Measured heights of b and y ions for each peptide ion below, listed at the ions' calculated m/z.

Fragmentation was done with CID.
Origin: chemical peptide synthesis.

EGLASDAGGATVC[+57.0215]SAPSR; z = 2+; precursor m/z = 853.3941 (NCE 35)
262.151=7 <y2>
300.155=28 <b3>
359.204=536 <y3>
371.193=34 <b4>
430.241=160 <y4>
458.225=25 <b5>
503.243=2 <y10^2+>
517.273=238 <y5>
567.272=8 <y12^2+>
573.251=68 <b6>
644.289=100 <b7>
668.302=45 <y14^2+>
677.304=999 <y6>
701.310=65 <b8>
703.820=99 <y15^2+>
758.332=50 <b9>
760.362=40 <y16^2+>
776.372=340 <y7>
788.873=11 <y17^2+>
829.369=168 <b10>
877.420=739 <y8>
930.416=82 <b11>
948.457=236 <y9>
1005.478=447 <y10>
1029.485=146 <b12>
1062.500=994 <y11>
1133.537=459 <y12>
1189.515=74 <b13>
1248.564=299 <y13>
1276.547=64 <b14>
1335.596=314 <y14>
1347.584=251 <b15>
1406.633=63 <y15>
1444.637=5 <b16>
1519.717=1 <y16>
1531.669=18 <b17>
1576.738=1 <y17>

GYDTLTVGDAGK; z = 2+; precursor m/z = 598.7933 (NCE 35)
204.134=37 <y2>
221.092=89 <b2>
275.171=66 <y3>
324.172=8 <y7^2+>
336.119=107 <b3>
390.198=184 <y4>
437.167=178 <b4>
447.220=616 <y5>
488.751=39 <y10^2+>
546.288=310 <y6>
550.251=511 <b5>
570.283=79 <y11^2+>
647.336=999 <y7>
651.298=166 <b6>
750.367=252 <b7>
760.420=248 <y8>
807.388=127 <b8>
861.468=237 <y9>
922.415=59 <b9>
976.495=289 <y10>
993.452=68 <b10>
1050.474=44 <b11>

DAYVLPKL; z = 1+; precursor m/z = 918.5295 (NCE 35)
260.197=26 <y2>
350.135=312 <b3>
357.250=999 <y3>
449.203=433 <b4>
470.334=293 <y4>
562.287=221 <b5>
569.402=126 <y5>
659.340=43 <b6>
732.465=72 <y6>
787.435=51 <b7>
803.503=240 <y7>

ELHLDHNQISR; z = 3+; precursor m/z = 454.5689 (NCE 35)
131.579=1 <y2^2+>
175.119=46 <y1>
188.121=2 <y3^2+>
190.600=2 <b3^2+>
243.134=120 <b2>
247.142=68 <b4^2+>
252.150=40 <y4^2+>
262.151=265 <y2>
304.656=4 <b5^2+>
373.185=93 <b6^2+>
375.235=670 <y3>
380.193=79 <b3>
430.206=223 <b7^2+>
435.215=22 <y7^2+>
491.757=999 <y8^2+>
494.236=133 <b8^2+>
503.294=458 <y4>
550.778=55 <b9^2+>
560.286=471 <y9^2+>
594.294=18 <b10^2+>
608.304=57 <b5>
616.828=12 <y10^2+>
617.337=383 <y5>
745.363=55 <b6>
754.395=15 <y6>
859.406=6 <b7>
869.422=17 <y7>
982.506=2 <y8>
987.464=1 <b8>
1100.548=1 <b9>

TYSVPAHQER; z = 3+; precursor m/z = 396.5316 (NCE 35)
175.119=13 <y1>
216.614=1 <y3^2+>
265.118=740 <b2>
285.143=19 <y4^2+>
304.162=6 <y2>
320.662=5 <y5^2+>
352.150=26 <b3>
369.188=999 <y6^2+>
418.722=102 <y7^2+>
432.220=26 <y3>
451.219=4 <b4>
507.238=5 <b9^2+>
543.770=114 <y9^2+>
569.279=11 <y4>
619.309=1 <b6>
640.316=6 <y5>
737.369=84 <y6>
836.437=1 <y7>

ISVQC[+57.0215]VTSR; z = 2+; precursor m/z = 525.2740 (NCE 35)
175.119=31 <y1>
201.123=125 <b2>
262.151=175 <y2>
300.192=29 <b3>
311.652=2 <y5^2+>
363.199=438 <y3>
375.682=172 <y6^2+>
425.216=962 <y7^2+>
428.250=145 <b4>
462.267=269 <y4>
468.732=167 <y8^2+>
588.281=61 <b5>
622.298=999 <y5>
687.349=87 <b6>
750.356=957 <y6>
788.397=52 <b7>
849.425=529 <y7>
875.429=13 <b8>
936.457=304 <y8>

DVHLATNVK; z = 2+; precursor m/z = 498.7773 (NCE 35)
147.113=12 <y1>
215.103=7 <b2>
231.140=1 <y4^2+>
233.126=1 <b4^2+>
246.181=11 <y2>
266.658=1 <y5^2+>
319.169=1 <b6^2+>
323.200=1 <y6^2+>
352.162=207 <b3>
360.224=18 <y3>
376.190=2 <b7^2+>
391.730=999 <y7^2+>
425.725=3 <b8^2+>
441.264=278 <y8^2+>
461.272=75 <y4>
465.246=113 <b4>
532.309=325 <y5>
536.283=51 <b5>
637.330=17 <b6>
645.393=385 <y6>
751.373=22 <b7>
782.452=82 <y7>
850.442=61 <b8>
881.520=1 <y8>

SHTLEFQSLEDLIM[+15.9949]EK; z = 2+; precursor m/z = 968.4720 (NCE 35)
276.155=20 <y2>
326.146=169 <b3>
423.191=374 <y3>
439.230=86 <b4>
522.261=80 <b9^2+>
536.275=171 <y4>
547.276=21 <y9^2+>
568.273=331 <b5>
611.305=32 <y10^2+>
644.296=17 <b11^2+>
649.359=455 <y5>
700.838=67 <b12^2+>
715.341=383 <b6>
749.361=26 <y12^2+>
757.380=63 <b13^2+>
764.386=448 <y6>
805.903=57 <y13^2+>
830.898=67 <b14^2+>
843.400=670 <b7>
856.427=44 <y14^2+>
893.428=583 <y7>
895.419=103 <b15^2+>
924.956=135 <y15^2+>
930.432=253 <b8>
1006.513=287 <y8>
1043.516=301 <b9>
1093.545=973 <y9>
1172.558=456 <b10>
1221.603=448 <y10>
1287.585=408 <b11>
1368.672=999 <y11>
1400.669=360 <b12>
1497.714=483 <y12>
1513.753=722 <b13>
1610.798=566 <y13>
1660.789=154 <b14>
1711.846=489 <y14>
1789.831=56 <b15>

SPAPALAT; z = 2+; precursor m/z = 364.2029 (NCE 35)
120.066=268 <y1>
185.092=197 <b2>
191.103=117 <y2>
256.129=148 <b3>
304.187=53 <y3>
353.182=50 <b4>
375.224=21 <y4>
424.219=72 <b5>
472.277=57 <y5>
537.303=424 <b6>
543.314=68 <y6>
608.340=999 <b7>

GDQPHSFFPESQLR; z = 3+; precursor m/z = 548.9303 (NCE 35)
173.056=16 <b2>
175.119=8 <y1>
252.150=4 <y4^2+>
268.117=1 <b5^2+>
288.203=29 <y2>
301.114=15 <b3>
311.633=2 <b6^2+>
365.198=999 <y6^2+>
385.167=15 <b7^2+>
398.167=6 <b4>
416.262=27 <y3>
438.732=114 <y7^2+>
458.701=297 <b8^2+>
503.294=187 <y4>
507.227=94 <b9^2+>
512.267=14 <y8^2+>
535.226=35 <b5>
571.749=77 <b10^2+>
615.265=16 <b11^2+>
622.258=3 <b6>
624.312=16 <y10^2+>
632.336=100 <y5>
672.838=219 <y11^2+>
679.294=29 <b12^2+>
729.389=450 <y6>
735.836=14 <b13^2+>
736.868=36 <y12^2+>
769.326=47 <b7>
794.381=3 <y13^2+>
876.457=14 <y7>
916.395=363 <b8>
1023.526=1 <y8>
1110.558=3 <y9>
1142.490=5 <b10>
1229.522=1 <b11>